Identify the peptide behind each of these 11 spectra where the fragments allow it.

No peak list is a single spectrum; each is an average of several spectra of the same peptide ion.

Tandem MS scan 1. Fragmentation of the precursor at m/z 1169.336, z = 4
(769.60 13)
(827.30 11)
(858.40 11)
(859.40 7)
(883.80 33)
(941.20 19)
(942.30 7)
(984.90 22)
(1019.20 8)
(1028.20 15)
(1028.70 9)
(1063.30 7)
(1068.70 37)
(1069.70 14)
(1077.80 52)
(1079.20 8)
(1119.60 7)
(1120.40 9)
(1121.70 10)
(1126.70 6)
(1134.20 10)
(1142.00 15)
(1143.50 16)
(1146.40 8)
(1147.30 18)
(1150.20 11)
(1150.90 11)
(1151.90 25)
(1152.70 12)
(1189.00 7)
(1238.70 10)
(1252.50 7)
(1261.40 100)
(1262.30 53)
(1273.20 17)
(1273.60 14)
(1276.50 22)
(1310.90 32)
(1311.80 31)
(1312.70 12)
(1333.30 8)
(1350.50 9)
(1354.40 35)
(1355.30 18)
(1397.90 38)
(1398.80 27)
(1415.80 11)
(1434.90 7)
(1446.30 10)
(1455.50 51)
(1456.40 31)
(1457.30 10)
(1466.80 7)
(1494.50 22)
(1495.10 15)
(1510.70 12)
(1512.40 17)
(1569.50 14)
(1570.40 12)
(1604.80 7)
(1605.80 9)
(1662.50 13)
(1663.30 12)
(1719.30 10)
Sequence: GHHVAQLDPLGILDADLDSSVPADIISSTDKLGFYGLHESDLDK, probability 0.90
Monoisotopic mass: 4673.3137 Da
Taxon: Rattus norvegicus
Order not shown by the fragments: G1-D8, P9-L10, G11-I12, D16-L17, P22-D24, I26-K44
Ion assignments: 1261.40 y23++, 1077.80 b21++, 1455.50 y27++, 1397.90 y26++, 1068.70 b10, 1354.40 y25++, 883.80 b17++, 1310.90 y24++, 941.20 b18++, 1273.20 y36+++, 1028.20 b20++, 1069.70 b10 M+1, 1569.50 y29++, 1662.50 y31++, 769.60 b15++, 858.40 b8, 1719.30 y32++, 1238.70 b12, 1146.40 y32+++, 1466.80 b14, 1063.30 y19++, 1119.60 y20++, 859.40 b8 M+1

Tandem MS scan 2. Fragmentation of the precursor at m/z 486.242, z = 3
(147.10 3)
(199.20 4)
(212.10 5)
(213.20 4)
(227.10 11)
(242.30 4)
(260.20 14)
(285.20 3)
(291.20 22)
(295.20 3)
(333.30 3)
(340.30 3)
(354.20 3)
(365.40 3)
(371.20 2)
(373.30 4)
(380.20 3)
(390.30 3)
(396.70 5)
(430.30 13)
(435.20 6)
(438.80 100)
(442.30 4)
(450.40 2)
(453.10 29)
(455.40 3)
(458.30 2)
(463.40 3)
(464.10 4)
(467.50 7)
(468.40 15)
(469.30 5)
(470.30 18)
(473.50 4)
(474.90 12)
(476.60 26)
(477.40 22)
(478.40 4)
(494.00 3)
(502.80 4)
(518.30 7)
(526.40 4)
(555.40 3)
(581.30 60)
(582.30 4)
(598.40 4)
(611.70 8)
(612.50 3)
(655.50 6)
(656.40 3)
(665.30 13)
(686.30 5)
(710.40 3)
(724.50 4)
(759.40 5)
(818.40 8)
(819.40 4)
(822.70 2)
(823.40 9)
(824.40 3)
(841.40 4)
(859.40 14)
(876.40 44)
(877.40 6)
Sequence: E(pyro)RHTQLEQMFR, probability 0.98
Monoisotopic mass: 1455.7041 Da
Taxon: Rattus norvegicus
Order not shown by the fragments: E1-T4, M9-R11
Ion assignments: 438.80 b7++, 581.30 y4, 876.40 b7, 453.10 y3, 476.60 y7++, 291.20 y4++, 859.40 b7-NH3, 227.10 y3++, 823.40 y6, 877.40 b7 M+1, 502.80 b8++, 582.30 y4 M+1, 710.40 y5, 824.40 y6 M+1

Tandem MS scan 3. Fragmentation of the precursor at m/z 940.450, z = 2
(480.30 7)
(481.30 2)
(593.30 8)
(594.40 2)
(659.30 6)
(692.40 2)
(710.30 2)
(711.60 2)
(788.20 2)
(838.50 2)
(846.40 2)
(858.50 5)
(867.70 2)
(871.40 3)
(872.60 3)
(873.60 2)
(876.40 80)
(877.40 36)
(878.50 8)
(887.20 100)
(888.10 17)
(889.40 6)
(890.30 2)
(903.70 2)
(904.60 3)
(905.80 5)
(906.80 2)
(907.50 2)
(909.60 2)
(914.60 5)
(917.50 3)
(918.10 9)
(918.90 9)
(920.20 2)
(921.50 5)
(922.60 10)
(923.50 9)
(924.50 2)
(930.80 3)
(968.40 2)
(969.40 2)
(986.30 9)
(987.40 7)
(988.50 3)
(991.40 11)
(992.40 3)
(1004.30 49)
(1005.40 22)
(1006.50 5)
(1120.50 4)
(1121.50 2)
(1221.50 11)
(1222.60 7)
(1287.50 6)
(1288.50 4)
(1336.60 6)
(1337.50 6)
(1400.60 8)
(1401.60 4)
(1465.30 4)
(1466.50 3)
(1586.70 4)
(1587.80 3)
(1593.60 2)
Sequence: GKTQEDTEDPSVIGEFK, probability 0.99
Monoisotopic mass: 1878.8847 Da
Order not shown by the fragments: G1-E5, P10-S11, G14-E15, F16-K17
Ion assignments: 876.40 y8, 1004.30 b9, 877.40 y8 M+1, 1005.40 b9 M+1, 991.40 y9, 1221.50 y11, 986.30 b9-H2O, 593.30 y5, 1400.60 b13, 1222.60 y11 M+1, 480.30 y4, 1336.60 y12, 889.40 b8, 1337.50 y12 M+1, 659.30 b6, 1287.50 b12, 858.50 y8-H2O, 1401.60 b13 M+1, 1586.70 b15, 1288.50 b12 M+1, 1120.50 y10, 992.40 y9 M+1, 871.40 b8-H2O, 1587.80 b15 M+1, 692.40 y6, 594.40 y5 M+1, 890.30 b8 M+1, 1121.50 y10 M+1, 481.30 y4 M+1

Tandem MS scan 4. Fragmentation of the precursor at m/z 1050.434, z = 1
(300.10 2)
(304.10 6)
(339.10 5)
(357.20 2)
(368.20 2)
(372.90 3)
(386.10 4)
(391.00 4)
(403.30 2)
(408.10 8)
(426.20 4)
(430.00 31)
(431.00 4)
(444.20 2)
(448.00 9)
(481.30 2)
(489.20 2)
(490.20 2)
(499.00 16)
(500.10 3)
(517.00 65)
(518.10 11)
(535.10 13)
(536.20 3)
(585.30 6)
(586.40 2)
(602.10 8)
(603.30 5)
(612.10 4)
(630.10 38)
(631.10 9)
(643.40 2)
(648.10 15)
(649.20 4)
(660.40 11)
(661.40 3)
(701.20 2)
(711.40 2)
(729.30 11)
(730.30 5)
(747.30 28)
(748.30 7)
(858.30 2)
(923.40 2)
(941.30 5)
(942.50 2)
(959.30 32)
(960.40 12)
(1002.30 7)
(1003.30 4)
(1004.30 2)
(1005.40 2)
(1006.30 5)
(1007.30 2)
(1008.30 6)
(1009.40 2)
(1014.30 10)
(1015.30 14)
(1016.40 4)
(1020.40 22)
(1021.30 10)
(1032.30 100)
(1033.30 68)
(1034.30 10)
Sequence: C(pyrocam)C(cam)SGSLVER, probability 0.99
Monoisotopic mass: 1049.4270 Da
Taxon: Rattus norvegicus
Order not shown by the fragments: C1-S3, V7-R9
Ion assignments: 1032.30 precursor-H2O, 517.00 b5-H2O, 630.10 b6-H2O, 430.00 b4-H2O, 747.30 b7 or y7, 648.10 b6, 535.10 b5, 729.30 b7-H2O or y7-H2O, 660.40 y6, 518.10 b5-H2O M+1, 631.10 b6-H2O M+1, 448.00 b4, 649.20 b6 M+1, 431.00 b4-H2O M+1, 536.20 b5 M+1, 661.40 y6 M+1

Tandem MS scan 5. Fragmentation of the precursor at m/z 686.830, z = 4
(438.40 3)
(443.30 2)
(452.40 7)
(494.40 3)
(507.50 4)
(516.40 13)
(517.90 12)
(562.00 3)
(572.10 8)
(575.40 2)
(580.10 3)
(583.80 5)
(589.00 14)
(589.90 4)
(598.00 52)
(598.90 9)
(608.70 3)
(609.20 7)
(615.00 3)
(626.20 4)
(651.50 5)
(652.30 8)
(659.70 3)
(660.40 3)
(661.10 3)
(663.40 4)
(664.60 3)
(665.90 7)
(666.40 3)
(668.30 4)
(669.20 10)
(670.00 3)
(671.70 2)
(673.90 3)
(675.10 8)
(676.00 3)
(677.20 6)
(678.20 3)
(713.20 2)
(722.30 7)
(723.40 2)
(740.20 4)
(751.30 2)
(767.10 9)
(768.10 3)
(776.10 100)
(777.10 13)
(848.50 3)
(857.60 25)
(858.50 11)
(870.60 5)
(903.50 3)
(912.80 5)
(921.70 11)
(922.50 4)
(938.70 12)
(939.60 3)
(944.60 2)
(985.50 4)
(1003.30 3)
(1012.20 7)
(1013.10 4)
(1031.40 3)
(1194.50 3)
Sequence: ARGDGPWYQYPTPEKEFIDYSPK, probability 0.90
Monoisotopic mass: 2743.2918 Da
Order not shown by the fragments: A1-W7, P11-E16, Y20-K23
Ion assignments: 776.10 y13++, 598.00 b10++, 857.60 y14++, 589.00 b10-H2O++, 516.40 b9++, 517.90 y13+++, 938.70 b16++, 921.70 y15++, 669.20 y16+++ or b17-H2O+++, 767.10 y13-H2O++, 675.10 b17+++, 572.10 y14+++, 609.20 y5, 740.20 b7, 1194.50 b10, 1031.40 b9, 903.50 b8, 494.40 y4

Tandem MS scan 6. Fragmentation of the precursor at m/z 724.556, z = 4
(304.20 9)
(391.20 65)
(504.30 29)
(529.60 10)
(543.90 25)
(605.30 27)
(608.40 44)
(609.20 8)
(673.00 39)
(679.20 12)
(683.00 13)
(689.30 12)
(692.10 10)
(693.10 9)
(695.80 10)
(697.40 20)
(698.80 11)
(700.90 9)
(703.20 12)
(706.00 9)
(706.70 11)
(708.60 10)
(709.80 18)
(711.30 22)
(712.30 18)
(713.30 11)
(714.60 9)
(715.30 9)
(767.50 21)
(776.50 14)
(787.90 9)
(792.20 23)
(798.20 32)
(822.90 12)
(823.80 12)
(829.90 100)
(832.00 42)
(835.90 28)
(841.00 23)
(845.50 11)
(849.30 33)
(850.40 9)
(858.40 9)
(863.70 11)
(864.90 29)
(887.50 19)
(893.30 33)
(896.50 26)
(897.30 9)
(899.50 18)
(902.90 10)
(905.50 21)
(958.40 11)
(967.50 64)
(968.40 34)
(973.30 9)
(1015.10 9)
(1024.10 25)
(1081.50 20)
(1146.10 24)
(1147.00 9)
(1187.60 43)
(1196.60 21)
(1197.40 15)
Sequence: AEAEKAEEDLEEDDDDELDETLSER, probability 0.99
Monoisotopic mass: 2894.1949 Da
Taxon: Rattus norvegicus
Order not shown by the fragments: A1-E8, E24-R25
Ion assignments: 391.20 y3, 967.50 b17++, 608.40 b11++, 1187.60 b21-H2O++ or a11, 673.00 b12++, 849.30 y7, 504.30 y4, 605.30 y5, 543.90 b10++, 1024.10 b18++, 1146.10 b20++, 841.00 y14++, 711.30 b7-H2O, 1196.60 b21++, 905.50 y15++, 1081.50 b19++, 776.50 y13++, 845.50 b15++, 902.90 b16++, 850.40 y7 M+1, 787.90 b14++, 858.40 b8, 973.30 b9, 304.20 y2

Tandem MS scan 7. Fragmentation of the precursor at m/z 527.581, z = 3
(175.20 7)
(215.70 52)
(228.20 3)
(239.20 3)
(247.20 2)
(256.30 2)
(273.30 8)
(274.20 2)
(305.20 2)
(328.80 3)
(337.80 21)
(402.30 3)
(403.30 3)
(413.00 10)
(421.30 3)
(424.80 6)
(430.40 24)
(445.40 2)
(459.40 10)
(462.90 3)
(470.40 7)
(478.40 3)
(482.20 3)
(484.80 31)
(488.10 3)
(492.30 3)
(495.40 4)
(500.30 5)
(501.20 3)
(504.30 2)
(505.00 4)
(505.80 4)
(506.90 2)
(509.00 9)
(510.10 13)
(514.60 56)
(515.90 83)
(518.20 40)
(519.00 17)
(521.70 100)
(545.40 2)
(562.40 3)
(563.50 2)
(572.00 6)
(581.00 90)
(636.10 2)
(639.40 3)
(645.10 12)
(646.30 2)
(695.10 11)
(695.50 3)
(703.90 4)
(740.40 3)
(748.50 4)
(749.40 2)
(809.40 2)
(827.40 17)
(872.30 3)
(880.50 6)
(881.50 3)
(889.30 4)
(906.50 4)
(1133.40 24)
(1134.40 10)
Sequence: EYKDQNEEDVRR, probability 0.99
Monoisotopic mass: 1579.7227 Da
Order not shown by the fragments: D4-Q5, V10-R11
Ion assignments: 521.70 precursor-H2O+++, 581.00 y9++, 215.70 y3++, 484.80 y11+++, 430.40 y3 or y10+++, 1133.40 b9-H2O, 337.80 y5++, 510.10 b8-H2O++ or b8-NH3++, 645.10 y10++, 695.10 b11-H2O++, 459.40 y7++, 1134.40 b9-H2O M+1, 273.30 y4++, 175.20 y1, 703.90 b11++, 402.30 y6++, 421.30 b3, 545.40 y4

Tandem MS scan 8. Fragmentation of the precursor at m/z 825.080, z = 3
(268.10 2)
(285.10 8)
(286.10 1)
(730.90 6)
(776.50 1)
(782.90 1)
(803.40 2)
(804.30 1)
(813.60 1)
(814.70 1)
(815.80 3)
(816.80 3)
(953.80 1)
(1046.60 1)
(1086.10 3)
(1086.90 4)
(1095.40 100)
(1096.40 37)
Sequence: FHPSVQSFTDAIGHYISGERPK, probability 0.60
Ion assignments: 1095.40 y20++, 285.10 b2 or b5++

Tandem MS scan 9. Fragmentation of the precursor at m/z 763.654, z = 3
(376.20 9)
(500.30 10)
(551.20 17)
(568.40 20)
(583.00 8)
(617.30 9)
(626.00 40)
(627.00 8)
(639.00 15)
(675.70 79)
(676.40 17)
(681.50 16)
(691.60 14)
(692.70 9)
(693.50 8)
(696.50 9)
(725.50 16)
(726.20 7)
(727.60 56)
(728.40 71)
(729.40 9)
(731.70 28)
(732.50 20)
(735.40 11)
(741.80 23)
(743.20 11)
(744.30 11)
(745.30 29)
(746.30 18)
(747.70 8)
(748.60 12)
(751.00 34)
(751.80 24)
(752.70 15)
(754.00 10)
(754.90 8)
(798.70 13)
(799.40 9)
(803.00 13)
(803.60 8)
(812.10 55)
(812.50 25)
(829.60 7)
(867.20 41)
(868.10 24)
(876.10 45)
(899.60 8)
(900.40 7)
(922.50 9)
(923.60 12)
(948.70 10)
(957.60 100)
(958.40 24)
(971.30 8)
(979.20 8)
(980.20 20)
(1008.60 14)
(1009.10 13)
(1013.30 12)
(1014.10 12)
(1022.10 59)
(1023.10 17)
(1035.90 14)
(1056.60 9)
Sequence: DMEYQC(cam)IVDNC(cam)HSHPEVR, probability 0.99
Monoisotopic mass: 2287.9409 Da
Taxon: Rattus norvegicus
Order not shown by the fragments: D1-M2, C6-I7, N10-H14, P15-E16, V17-R18
Ion assignments: 957.60 y15++, 675.70 y11++, 1022.10 y16++, 812.10 y13++, 876.10 y14++, 626.00 y10++, 568.40 y9++, 1008.60 b16++, 500.30 y4, 376.20 b3

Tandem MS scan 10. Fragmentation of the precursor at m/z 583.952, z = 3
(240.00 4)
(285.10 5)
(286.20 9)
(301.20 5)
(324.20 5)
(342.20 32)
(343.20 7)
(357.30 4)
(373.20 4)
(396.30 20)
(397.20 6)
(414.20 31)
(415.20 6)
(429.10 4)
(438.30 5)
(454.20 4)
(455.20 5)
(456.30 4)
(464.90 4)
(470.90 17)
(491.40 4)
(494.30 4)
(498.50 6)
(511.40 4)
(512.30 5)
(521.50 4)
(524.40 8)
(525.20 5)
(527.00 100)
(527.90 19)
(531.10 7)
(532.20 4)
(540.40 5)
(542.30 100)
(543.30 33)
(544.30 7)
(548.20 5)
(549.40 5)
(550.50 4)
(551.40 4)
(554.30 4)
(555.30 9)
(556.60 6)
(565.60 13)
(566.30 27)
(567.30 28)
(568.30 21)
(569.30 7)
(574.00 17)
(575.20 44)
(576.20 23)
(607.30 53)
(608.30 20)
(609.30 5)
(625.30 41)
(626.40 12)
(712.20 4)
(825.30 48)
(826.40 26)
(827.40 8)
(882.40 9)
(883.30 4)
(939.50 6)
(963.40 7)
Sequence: (ac)-GNAAGSAEQPAGPTASPPK, probability 0.45
Ion assignments: 527.00 b12++, 825.30 y9, 826.40 y9 M+1, 396.30 b5-NH3, 286.20 b7++, 397.20 b5-NH3 M+1, 285.10 b3, 324.20 y3-NH3

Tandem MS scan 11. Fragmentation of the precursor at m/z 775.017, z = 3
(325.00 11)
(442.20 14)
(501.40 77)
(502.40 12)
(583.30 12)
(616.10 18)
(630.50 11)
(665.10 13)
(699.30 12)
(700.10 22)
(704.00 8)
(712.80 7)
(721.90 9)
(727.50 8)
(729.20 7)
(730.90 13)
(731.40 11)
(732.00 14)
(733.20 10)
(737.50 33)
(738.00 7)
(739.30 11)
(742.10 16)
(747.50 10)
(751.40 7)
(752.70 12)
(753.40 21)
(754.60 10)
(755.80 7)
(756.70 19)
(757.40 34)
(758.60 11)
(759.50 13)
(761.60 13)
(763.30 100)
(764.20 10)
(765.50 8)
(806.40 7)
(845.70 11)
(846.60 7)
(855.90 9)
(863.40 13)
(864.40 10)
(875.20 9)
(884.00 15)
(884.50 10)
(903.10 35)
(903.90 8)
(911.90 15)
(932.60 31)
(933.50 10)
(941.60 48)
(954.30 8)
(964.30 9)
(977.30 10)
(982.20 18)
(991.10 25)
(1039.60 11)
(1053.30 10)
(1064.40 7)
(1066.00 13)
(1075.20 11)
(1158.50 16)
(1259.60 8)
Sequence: (ac)-ATQVDGRPSGFTSNSC(cam)DPGTAR, probability 0.99
Monoisotopic mass: 2322.0295 Da
Order not shown by the fragments: T2-Q3, G6-P8, G10-F11, S15-C16, P18-T20
Ion assignments: 501.40 y5, 941.60 y18++, 903.10 b17-H2O++, 737.50 y21+++, 932.60 y18-H2O++, 991.10 y19++, 753.40 b7-NH3, 616.10 y6, 1158.50 b11, 884.00 y17++, 911.90 b17++, 442.20 b4, 730.90 b14++, 863.40 y8, 1066.00 b21-H2O++, 502.40 y5 M+1, 583.30 y11++, 1039.60 b20++, 1075.20 b21++, 630.50 b12++, 754.60 b7-NH3 M+1, 977.30 y9, 721.90 b14-H2O++, 954.30 b9, 1259.60 b12, 765.50 b15-H2O++, 729.20 y14++, 1064.40 y10

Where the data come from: Sample organism: Rattus norvegicus. Ion dissociation was performed by CID. Fragment masses are of low resolution, good to about 0.5 m/z.